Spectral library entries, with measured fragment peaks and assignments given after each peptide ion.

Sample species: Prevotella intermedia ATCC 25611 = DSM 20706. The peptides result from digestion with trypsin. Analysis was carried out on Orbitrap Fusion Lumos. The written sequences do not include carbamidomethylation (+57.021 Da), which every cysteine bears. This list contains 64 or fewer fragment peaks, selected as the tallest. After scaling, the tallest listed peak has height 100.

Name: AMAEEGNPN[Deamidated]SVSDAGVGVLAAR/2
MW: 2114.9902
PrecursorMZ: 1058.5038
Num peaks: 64
129.102 30
136.075 8
147.112 13
175.119 20 y1
178.242 20
187.071 17 int(EG)
197.128 6
198.087 8
201.087 13 int(AE)
203.085 18 b2
213.087 6 int(PN[Deamidated])
215.139 8
226.118 10
228.134 9 int(AGV)
243.134 7
274.122 9 b3
295.140 8
297.193 7
317.192 9 y3
330.130 6 int(AEE)
341.145 29
366.177 11
386.167 6
401.167 6
403.163 6 b4
430.278 11 y4
454.229 9
480.282 6
538.228 8
586.369 13 y6
610.243 7
621.260 6
707.371 14 y15++
742.457 12 y8
808.492 10
813.494 38 y9
844.487 6
923.521 8
928.516 8 y10
965.494 6
993.572 44
1015.552 32 y11
1017.486 5
1026.524 12
1035.411 9
1037.411 9
1065.589 10
1101.418 6
1114.623 14 y12
1166.643 14
1176.606 6
1183.656 6
1201.654 43 y13
1214.513 6
1265.710 9
1277.710 6
1316.676 18 y14
1364.792 6
1395.724 18 y15-H2O
1412.736 9
1413.733 100 y15
1508.614 7
1584.796 12 y17
1713.846 7 y18
Confidence in the match: very strong, 99%